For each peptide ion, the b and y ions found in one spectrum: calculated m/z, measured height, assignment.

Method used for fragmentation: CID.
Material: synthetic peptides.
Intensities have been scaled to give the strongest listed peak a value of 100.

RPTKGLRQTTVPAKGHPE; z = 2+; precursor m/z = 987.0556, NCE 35
382.172 2 y3+
439.194 3 y4+
483.304 5 b4+
567.289 5 y5+
653.409 3 b6+
717.397 7 y13++
735.378 51 y7+
767.962 34 b14++
796.473 15 b15++
809.510 10 b7+
834.447 36 y8+
860.479 5 y16++
865.003 100 b16++
909.005 25 y17++
913.529 32 b17++
935.495 10 y9+
937.569 85 b8+
1036.542 8 y10+
1038.617 5 b9+
1164.601 3 y11+
1238.733 14 b11+
1320.702 3 y12+
1406.823 3 b13+
1433.786 5 y13+
1490.807 8 y14+
1534.918 3 b14+
1591.939 3 b15+
1618.902 3 y15+
1719.950 19 y16+
1817.003 7 y17+

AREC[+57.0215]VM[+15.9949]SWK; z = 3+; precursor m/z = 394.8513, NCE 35
147.113 4 y1+
210.616 4 y3++
228.146 6 b2+
259.113 10 b4++
284.133 19 y4++
308.647 38 b5++
333.192 9 y2+
357.188 4 b3+
382.165 40 b6++
413.683 2 y6++
420.224 51 y3+
425.681 3 b7++
478.204 3 y7++
517.219 34 b4+
518.721 13 b8++
556.255 3 y8++
567.260 100 y4+
616.287 14 b5+
666.328 4 y5+

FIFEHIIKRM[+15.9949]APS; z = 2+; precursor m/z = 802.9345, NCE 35
514.800 5 b8++
534.803 20 y9++
577.276 25 y5+
599.324 10 y10++
666.368 10 b10++
672.858 30 y11++
674.330 25 b5+
701.887 100 b11++
705.371 20 y6+
729.400 5 y12++
750.413 15 b12++
787.414 40 b6+
818.455 25 y7+
900.498 30 b7+
931.539 20 y8+
1028.593 10 b8+
1068.598 20 y9+
1184.694 5 b9+

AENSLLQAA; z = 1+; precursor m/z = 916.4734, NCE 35
315.130 3 b3+
402.235 4 y4+
515.246 9 b5+
602.351 2 y6+
628.330 26 b6+
716.394 6 y7+
756.389 38 b7+
827.426 100 b8+
845.436 8 y8+

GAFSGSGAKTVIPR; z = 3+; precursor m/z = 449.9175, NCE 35
129.066 2 b2+
175.119 6 y1+
272.172 6 y2+
276.134 8 b3+
293.190 3 y5++
357.237 8 y6++
363.166 10 b4+
382.190 7 b9++
385.256 43 y3+
392.756 7 y7++
420.188 6 b5+
421.266 7 y8++
432.714 16 b10++
464.782 8 y9++
482.248 51 b11++
484.324 12 y4+
493.293 35 y10++
507.220 6 b6+
536.809 45 y11++
538.790 6 b12++
564.241 2 b7+
585.372 6 y5+
587.317 2 b13++
610.343 100 y12++
635.278 1 b8+
645.862 1 y13++
763.373 1 b9+
864.421 2 b10+

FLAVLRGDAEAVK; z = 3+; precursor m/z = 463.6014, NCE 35
261.160 8 b2+
332.197 1 b3+
479.769 4 y9++
529.304 4 y10++
564.822 100 y11++
621.364 3 y12++
621.846 4 b12++

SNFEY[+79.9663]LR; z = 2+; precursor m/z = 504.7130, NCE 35
175.119 3 y1+
202.082 41 b2+
288.203 11 y2+
330.641 1 y4++
349.151 19 b3+
404.175 40 y5++
461.197 21 y6++
478.193 23 b4+
531.233 46 y3+
660.275 53 y4+
721.223 3 b5+
807.344 100 y5+
834.307 3 b6+

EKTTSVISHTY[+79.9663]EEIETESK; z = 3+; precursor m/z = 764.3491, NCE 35
234.145 11 y2+
258.145 6 b2+
297.142 2 y5++
323.674 2 b6++
359.193 4 b3+
363.187 4 y3+
380.216 3 b7++
460.240 2 b4+
464.235 23 y4+
482.727 3 y8++
492.261 2 b9++
542.785 3 b10++
547.272 2 b5+
593.278 28 y5+
604.242 3 y9++
646.341 20 b6+
654.766 21 y10++
664.300 9 b11++
706.362 34 y6+
723.295 46 y11++
728.821 11 b12++
766.811 6 y12++
793.343 5 b13++
823.353 56 y13++
835.404 18 y7+
846.457 2 b8+
849.885 7 b14++
872.888 24 y14++
914.406 7 b15++
916.404 78 y15++
964.447 32 y8+
966.927 65 y16++
983.516 6 b9+
1017.451 100 y17++
1029.451 8 b17++
1072.967 5 b18++
1081.499 1 y18++
1207.477 9 y9+
1308.524 10 y10+
1445.583 1 y11+
1532.615 3 y12+

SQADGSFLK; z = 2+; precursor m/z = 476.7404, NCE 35
147.113 1 y1+
216.098 39 b2+
260.197 1 y2+
287.135 9 b3+
402.162 3 b4+
407.265 1 y3+
433.224 4 y8++
459.183 14 b5+
551.319 8 y5+
666.346 22 y6+
737.383 100 y7+
806.368 2 b8+

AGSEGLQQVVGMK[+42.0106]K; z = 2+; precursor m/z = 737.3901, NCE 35
317.218 18 y2+
345.140 3 b4+
402.162 1 b5+
448.259 11 y3+
480.271 3 y8++
505.280 100 y4+
515.246 5 b6+
536.813 1 y9++
565.324 2 y10++
604.349 45 y5+
629.845 4 y11++
643.305 9 b7+
664.337 5 b13++
673.361 8 y12++
701.872 4 y13++
703.417 20 y6+
771.363 6 b8+
831.476 26 y7+
870.432 18 b9+
959.534 30 y8+
969.500 46 b10+
1026.521 7 b11+
1072.618 6 y9+
1129.640 20 y10+
1157.562 13 b12+
1327.667 12 b13+

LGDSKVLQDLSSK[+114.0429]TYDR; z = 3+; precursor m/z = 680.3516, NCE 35
251.137 1 b5++
286.140 9 b3+
290.146 10 y2+
357.213 7 b7++
373.172 10 b4+
398.701 19 y5++
421.243 4 b8++
442.217 43 y6++
453.209 42 y3+
478.756 46 b9++
485.733 54 y7++
501.267 10 b5+
535.298 13 b10++
542.275 63 y8++
554.257 100 y4+
578.814 12 b11++
599.789 12 y9++
600.335 30 b6+
622.330 9 b12++
663.818 13 y10++
713.419 28 b7+
720.360 19 y11++
743.399 21 b13++
769.894 15 y12++
793.923 19 b14++
796.395 37 y5+
833.942 13 y13++
841.478 27 b8+
875.455 10 b15++
877.458 40 y14++
883.427 76 y6+
932.968 27 b16++
934.971 28 y15++
956.505 76 b9+
963.482 28 y16++
970.459 97 y7+
1069.589 36 b10+
1083.543 10 y8+
1156.621 16 b11+
1198.570 9 y9+
1243.653 4 b12+

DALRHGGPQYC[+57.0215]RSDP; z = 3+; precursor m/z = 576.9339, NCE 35
354.183 9 b7++
456.257 13 b4+
466.738 39 b9++
474.231 4 y4+
511.722 35 y8++
540.232 17 y9++
548.270 26 b10++
568.743 57 y10++
593.315 17 b5+
634.261 17 y5+
637.273 9 y11++
650.337 9 b6+
706.336 9 b12++
707.358 26 b7+
715.323 22 y12++
749.852 13 b13++
771.865 13 y13++
797.325 30 y6+
807.384 100 y14++

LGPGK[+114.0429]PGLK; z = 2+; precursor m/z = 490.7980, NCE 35
405.745 100 y7++
414.271 17 y4+
434.256 22 y8++
567.325 11 b5+
656.409 1 y5+
664.378 1 b6+
713.430 3 y6+
810.483 3 y7+
834.483 2 b8+
867.505 1 y8+